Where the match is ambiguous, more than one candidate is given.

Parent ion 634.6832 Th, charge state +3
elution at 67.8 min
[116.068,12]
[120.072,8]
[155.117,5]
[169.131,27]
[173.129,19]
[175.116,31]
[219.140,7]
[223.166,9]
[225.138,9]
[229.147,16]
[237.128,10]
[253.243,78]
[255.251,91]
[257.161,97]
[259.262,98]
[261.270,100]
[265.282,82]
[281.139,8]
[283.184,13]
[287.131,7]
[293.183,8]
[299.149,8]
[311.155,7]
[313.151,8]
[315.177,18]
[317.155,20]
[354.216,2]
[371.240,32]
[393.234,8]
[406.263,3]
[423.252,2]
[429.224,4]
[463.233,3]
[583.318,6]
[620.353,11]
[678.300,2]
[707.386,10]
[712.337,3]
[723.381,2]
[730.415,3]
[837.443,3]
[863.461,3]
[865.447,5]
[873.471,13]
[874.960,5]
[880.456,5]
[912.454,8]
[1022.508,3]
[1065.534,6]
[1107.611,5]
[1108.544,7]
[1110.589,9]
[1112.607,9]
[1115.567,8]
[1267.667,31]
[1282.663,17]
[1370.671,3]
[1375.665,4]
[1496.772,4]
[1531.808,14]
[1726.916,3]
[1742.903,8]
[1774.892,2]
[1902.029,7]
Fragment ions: y1 +R at 175.116, y3 +PV at 371.240, y5 +PD at 583.318, y12 at 1282.663, y14 +VD at 1496.772, b1 +(tmtpro)-T at 406.263, b3 +VD at 620.353, b4 +S at 707.386, b12 at 1531.808, y2-NH3 at 257.161, y3-NH3 at 354.216, y8-NH3 at 880.456, y10-NH3 at 1065.534, parent at 1902.029, QGT internal at 287.131, GTR internal at 315.177
Potential peptides:
1. (tmtpro)-TVDSLGQGTRPDPVR (0.90)
Elemental formula: C74[13C]7H137N23[15N]2O27; Precursor mass error: -0.7 ppm; Intensity explained: 25%; Cleavages seen: 6 of 14; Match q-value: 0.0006; From protein: ATP-dependent RNA helicase (Ddx10, G3HFP5); Position in protein: 4-18; Organism: Cricetulus griseus; Precursor neutral mass: 1901.028 Da

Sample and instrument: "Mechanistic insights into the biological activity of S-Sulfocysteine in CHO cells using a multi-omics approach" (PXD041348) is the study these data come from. The origin of the sample is Cricetulus griseus. Sample details: run type: fraction series; strain: CHO-K1 GS; material: cells; extract: tryptic peptides, high pH reversed-phase fraction; fraction: fraction 2. Enzyme: trypsin. Mass spectrometer used: timsTOF Pro.